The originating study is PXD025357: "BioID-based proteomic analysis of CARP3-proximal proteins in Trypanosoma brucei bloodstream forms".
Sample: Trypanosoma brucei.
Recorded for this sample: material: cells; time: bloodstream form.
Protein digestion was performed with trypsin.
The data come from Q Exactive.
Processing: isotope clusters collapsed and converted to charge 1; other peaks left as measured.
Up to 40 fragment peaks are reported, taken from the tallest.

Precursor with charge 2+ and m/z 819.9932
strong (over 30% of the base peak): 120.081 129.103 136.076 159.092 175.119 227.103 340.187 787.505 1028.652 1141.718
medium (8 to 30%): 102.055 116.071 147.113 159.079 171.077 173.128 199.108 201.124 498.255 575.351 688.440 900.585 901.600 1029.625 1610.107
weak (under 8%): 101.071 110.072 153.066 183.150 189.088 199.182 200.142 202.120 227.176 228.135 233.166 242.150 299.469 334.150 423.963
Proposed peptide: ASPELIQLVLTSLVR
Confidence: very high
Modifications: none
Elemental formula: C74H131N19O22
Error: +0.1 ppm
Intensity explained: 46%
Bonds covered: 8 of 14
Protein match: SCD domain-containing protein (Tb10.70.0870, Q38B04)
Position in protein: 689-703
Species: Trypanosoma brucei
Measured neutral mass: 1637.972 Da
Stretches of unproven order: A1-S2, P3-L5, T11-V14
Peaks accounted for:
ion	m/z
y9	1028.65
y7	787.51
PEL internal	340.19
y1	175.12
y10	1141.72
y8	900.59
y5	575.35
y6	688.44
b5	498.26
immonium E	102.06
b2	159.08
a3	228.14
immonium Q	101.07